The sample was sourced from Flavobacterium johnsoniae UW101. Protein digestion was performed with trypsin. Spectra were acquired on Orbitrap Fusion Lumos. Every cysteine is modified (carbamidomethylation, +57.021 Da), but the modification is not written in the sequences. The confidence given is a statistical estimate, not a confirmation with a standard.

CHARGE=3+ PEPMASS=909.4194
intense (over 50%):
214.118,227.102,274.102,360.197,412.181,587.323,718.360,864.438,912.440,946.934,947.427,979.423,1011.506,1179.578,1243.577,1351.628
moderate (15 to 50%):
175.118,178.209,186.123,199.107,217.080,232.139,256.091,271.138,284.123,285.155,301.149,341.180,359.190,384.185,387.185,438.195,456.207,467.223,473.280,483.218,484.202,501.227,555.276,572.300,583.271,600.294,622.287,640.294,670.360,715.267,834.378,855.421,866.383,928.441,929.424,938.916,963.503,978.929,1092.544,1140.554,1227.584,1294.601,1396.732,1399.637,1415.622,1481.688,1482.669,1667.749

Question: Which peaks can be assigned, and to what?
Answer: y1 at 175.12 | internal NV-CO at 186.12 | internal PE-CO at 199.11 | internal NV at 214.12 | b2 at 217.08 | internal PE at 227.10 | y2 at 232.14 | b3-H2O at 256.09 | internal NVG at 271.14 | b3 at 274.10 | internal PEG at 284.12 | internal GLN at 285.16 | a4 at 359.19 | y4 at 360.20 | b4 at 387.19 | internal PEGQ at 412.18 | y5 at 473.28 | b5-H2O at 483.22 | b5-NH3 at 484.20 | b5 at 501.23 | a6 at 572.30 | b6-NH3 at 583.27 | y6 at 587.32 | b6 at 600.29 | b7-NH3 at 640.29 | y7 at 718.36 | y8 at 855.42 | y9 at 912.44 | y19-CH4SO++ at 946.93 | y19-CH4SO++ iso1 at 947.43 | y19++ at 978.93 | y19++ iso1 at 979.42 | y10 at 1011.51 | y11 at 1140.55 | y12 at 1227.58 | y15-CH4SO at 1481.69

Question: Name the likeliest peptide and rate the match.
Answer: TDGLNVGLPEGQM[Oxidation]GNSEVGHMNLGAGR
Confidence: 99%